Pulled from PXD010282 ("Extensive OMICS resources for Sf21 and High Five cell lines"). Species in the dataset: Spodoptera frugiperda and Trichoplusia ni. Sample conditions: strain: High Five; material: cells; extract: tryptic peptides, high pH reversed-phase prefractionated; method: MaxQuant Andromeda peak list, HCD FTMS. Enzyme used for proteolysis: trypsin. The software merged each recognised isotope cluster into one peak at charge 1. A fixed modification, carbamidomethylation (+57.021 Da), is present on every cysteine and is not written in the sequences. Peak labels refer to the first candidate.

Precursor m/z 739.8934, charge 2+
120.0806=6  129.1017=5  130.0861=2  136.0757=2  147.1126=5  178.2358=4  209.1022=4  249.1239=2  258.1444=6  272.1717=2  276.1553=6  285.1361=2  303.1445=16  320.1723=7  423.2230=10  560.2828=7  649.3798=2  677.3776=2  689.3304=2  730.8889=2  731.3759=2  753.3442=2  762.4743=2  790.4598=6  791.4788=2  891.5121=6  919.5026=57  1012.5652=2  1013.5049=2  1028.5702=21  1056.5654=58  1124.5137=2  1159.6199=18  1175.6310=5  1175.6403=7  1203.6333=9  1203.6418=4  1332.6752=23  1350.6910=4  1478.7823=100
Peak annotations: imm F (120.0806); y1-H2O (129.1017); y1-NH3 (130.0861); imm Y (136.0757); y1 (147.1126); y2-H2O (258.1444); y2 (276.1553); internal HF (285.1361); b2-NH3 (303.1445); b2 (320.1723); y3 (423.2230); y4 (560.2828); a5 (649.3798); b5 (677.3776); y5 (689.3304); precursor-H2O++ (730.8889); precursor-NH3++ (731.3759); b6 (790.4598); a7 (891.5121); b7 (919.5026); a8 (1028.5702); b8 (1056.5654); y9 (1159.6199); a9 (1175.6403); b9 (1203.6333); b10 (1332.6752); precursor (1478.7823)
Candidates:
  YRPLFLEHFEK | 99%
Modified residues: none
Molecular formula: C72H103N17O17
Mass error: +0.3 ppm
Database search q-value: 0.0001